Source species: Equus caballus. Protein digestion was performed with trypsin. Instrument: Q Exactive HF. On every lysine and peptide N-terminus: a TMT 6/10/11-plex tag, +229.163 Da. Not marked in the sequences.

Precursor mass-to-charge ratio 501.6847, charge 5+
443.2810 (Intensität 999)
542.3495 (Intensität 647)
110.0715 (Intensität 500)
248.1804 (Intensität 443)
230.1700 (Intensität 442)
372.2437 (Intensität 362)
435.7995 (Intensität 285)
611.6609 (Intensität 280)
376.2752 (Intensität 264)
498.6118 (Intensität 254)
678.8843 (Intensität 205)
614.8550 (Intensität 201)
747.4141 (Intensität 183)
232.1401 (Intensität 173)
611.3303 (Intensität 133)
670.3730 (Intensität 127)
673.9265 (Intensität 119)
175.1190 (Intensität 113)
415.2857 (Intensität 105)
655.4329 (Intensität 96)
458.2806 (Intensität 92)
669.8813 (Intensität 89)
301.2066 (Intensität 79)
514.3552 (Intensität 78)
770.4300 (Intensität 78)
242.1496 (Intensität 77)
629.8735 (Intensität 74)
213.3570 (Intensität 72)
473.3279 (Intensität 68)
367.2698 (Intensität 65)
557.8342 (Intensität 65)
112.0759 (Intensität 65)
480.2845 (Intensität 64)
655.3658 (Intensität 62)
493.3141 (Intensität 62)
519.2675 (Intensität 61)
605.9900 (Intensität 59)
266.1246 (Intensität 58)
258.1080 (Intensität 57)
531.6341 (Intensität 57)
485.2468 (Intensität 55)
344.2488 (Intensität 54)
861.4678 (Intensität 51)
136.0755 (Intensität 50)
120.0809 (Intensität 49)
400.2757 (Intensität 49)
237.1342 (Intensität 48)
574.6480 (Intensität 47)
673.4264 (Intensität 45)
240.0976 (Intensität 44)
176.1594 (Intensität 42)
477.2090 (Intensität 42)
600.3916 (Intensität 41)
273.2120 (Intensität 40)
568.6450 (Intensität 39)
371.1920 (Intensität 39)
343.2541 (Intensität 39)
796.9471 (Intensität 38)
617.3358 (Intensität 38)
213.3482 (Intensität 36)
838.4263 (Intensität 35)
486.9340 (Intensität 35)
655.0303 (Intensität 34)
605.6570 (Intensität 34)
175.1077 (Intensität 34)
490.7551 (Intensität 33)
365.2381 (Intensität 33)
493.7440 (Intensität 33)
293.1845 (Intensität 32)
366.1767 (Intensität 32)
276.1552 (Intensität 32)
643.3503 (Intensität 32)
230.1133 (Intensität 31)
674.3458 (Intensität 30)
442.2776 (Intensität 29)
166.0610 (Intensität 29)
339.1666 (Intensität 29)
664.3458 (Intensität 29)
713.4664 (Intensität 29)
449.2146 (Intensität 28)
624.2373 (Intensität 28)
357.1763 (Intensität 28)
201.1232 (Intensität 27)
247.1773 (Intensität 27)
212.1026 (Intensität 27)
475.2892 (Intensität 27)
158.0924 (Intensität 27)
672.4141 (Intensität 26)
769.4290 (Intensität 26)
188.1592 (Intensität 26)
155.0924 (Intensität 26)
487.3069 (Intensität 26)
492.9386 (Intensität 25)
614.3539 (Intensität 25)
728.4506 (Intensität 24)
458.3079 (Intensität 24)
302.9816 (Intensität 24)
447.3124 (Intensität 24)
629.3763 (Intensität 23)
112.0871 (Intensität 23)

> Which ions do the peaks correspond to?
y1 (376.2752), y2(2+) (367.2698), y3(2+) (435.7995), y4(2+) (493.3141), y5(2+) (557.8342), y6(2+) (614.8550), y7(2+) (678.8843), y8(2+) (747.4141), y8(3+) (498.6118), y9(2+) (796.9471), y9(3+) (531.6341), y10(2+) (861.4678), y10(3+) (574.6480), y11(3+) (617.3358), y12(3+) (655.0303), b1 (301.2066), b2 (372.2437), b3 (443.2810), b4 (542.3495), b5 (655.4329), y7-18(2+) (669.8813), y7-17(2+) (670.3730), a1 (273.2120), a2 (344.2488), a3 (415.2857), a4 (514.3552), int. QE-28 (230.1133), int. VH (237.1342), int. QE-18 (240.0976), int. LQ (242.1496), int. QE (258.1080), int. HQ (266.1246), int. QEV-18 (339.1666), int. QEV (357.1763), int. EVH (366.1767), int. LQE (371.1920), Imm-H (110.0715), cleaved tag (230.1700), y12(3+) iso1 (655.3658)

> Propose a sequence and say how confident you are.
AAAVLQEVHQNEDHKK, 99%

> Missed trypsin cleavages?
1, on the C-terminal side of K15.

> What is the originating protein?
Cardiomyopathy-associated protein 5 (CMYA5, A0A3Q2HGQ7), residues 2835 to 2850.

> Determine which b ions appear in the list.
b1, b2, b3, b4 and b5.

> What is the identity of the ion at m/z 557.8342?
At m/z 557.8342: y5(2+), corresponding to the last 5 residues (EDHKK), charge 2+.